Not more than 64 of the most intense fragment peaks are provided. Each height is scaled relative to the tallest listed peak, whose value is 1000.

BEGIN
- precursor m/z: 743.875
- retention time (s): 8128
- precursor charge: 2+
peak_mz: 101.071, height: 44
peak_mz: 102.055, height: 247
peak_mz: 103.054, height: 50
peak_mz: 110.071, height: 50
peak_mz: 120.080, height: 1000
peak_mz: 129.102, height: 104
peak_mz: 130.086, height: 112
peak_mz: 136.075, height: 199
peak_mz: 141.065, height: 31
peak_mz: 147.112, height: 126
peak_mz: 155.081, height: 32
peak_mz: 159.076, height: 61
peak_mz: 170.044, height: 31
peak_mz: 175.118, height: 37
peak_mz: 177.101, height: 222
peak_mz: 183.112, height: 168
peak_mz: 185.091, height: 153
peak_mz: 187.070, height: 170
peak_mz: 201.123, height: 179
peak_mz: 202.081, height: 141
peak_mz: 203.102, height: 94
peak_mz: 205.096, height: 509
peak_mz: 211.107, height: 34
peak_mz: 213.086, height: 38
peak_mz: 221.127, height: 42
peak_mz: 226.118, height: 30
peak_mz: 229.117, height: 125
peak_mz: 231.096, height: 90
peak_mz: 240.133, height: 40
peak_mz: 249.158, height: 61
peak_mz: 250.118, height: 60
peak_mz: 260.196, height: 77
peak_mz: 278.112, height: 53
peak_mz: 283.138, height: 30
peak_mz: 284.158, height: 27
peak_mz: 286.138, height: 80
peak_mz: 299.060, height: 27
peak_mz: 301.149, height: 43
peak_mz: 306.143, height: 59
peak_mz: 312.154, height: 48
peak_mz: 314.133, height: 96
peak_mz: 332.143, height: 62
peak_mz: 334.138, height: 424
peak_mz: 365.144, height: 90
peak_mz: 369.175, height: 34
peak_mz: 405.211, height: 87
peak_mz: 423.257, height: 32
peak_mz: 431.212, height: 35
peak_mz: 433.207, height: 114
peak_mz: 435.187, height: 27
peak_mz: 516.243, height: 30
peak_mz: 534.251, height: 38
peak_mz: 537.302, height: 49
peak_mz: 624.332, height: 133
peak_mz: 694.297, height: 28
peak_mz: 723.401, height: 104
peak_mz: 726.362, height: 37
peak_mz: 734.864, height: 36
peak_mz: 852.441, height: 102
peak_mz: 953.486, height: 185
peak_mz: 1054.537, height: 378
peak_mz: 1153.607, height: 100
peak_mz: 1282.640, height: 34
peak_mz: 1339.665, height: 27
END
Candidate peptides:
1. FGEVTTEVSNYIK - confident, 99%
Matched intensity: 90% | Bond coverage: 12 of 12 | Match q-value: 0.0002 | From protein: Elongation factor 1-alpha (Bm5196, A0A0K0JHW8) | Residues: 167-179 | Neutral mass: 1485.735 Da | Order not shown by the fragments: none
Annotated peaks: 102.055 imm E, 120.080 imm F, 129.102 y(1)-H2O, 130.086 y(1)-NH3, 136.075 imm Y, 147.112 y(1), 159.076 internal GE-CO, 177.101 a(2), 183.112 internal VT-H2O, 185.091 internal TT-H2O, 187.070 internal GE, 201.123 internal VT, 202.081 internal SN, 203.102 internal TT, 205.096 b(2), 211.107 internal EV-H2O, 213.086 internal TE-H2O, 229.117 internal EV, 231.096 internal TE, 250.118 internal NY-CO, 260.196 y(2), 278.112 internal NY, 283.138 internal VSN-H2O, 286.138 internal GEV, 301.149 internal VSN, 306.143 a(3), 314.133 internal TTE-H2O, 332.143 internal TTE, 334.138 b(3), 365.144 internal SNY, 405.211 a(4), 423.257 y(3), 431.212 internal EVTT, 433.207 b(4), 516.243 b(5)-H2O, 534.251 b(5), 537.302 y(4), 624.332 y(5), 723.401 y(6), 734.864 p-H2O²⁺, 852.441 y(7), 953.486 y(8), 1054.537 y(9), 1153.607 y(10), 1282.640 y(11), 1339.665 y(12)

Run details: Origin (species): Brugia malayi. Worm lysis in SDS/DTT, FASP trypsin digestion, optional Fbs1-GYR N-glycopeptide enrichment, PNGase F deglycosylation in 18O water; nanoLC C18 (Aurora 25 cm) 180 min gradient, Q Exactive, top-10 stepped-energy HCD, technical triplicates. Sample conditions: material: whole worms; time: adult male; treatment: PNGase F deglycosylation in 18O water; extract: total tryptic peptides (no enrichment). Cleaved with trypsin. Spectra from Q Exactive.